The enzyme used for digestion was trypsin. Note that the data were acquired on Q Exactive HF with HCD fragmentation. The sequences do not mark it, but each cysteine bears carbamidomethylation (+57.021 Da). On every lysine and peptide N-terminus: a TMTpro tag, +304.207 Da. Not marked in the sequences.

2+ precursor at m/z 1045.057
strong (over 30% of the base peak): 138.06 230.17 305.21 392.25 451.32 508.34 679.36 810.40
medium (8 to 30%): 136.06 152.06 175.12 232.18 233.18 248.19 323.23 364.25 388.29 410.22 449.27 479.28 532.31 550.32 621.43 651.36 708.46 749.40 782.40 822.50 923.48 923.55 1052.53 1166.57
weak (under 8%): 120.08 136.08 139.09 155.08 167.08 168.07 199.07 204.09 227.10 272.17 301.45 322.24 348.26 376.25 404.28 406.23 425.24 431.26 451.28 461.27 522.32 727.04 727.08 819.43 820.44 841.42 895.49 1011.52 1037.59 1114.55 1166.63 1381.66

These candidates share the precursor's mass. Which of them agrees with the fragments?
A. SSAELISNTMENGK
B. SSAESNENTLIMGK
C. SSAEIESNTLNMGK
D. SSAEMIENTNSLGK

D: SSAEMIENTNSLGK. For the b and y ions, the match counts are 6 for A, 6 for B, 6 for C and 17 for D.

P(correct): 0.99
Fragment matches: {"y1": 451.32, "y2": 508.34, "y3": 621.43, "y4": 708.46, "y5": 822.50, "y6": 923.55, "y7": 1037.59, "y8": 1166.63, "b1": 392.25, "b2": 479.28, "b3": 550.32, "b4": 679.36, "b5": 810.40, "b6": 923.48, "b7": 1052.53, "b8": 1166.57, "b10": 1381.66, "b2-H2O": 461.27, "b3-H2O": 532.31, "a1": 364.25, "a2": 451.28, "a3": 522.32, "a4": 651.36, "a5": 782.40, "a6": 895.49, "intact tag": 305.21}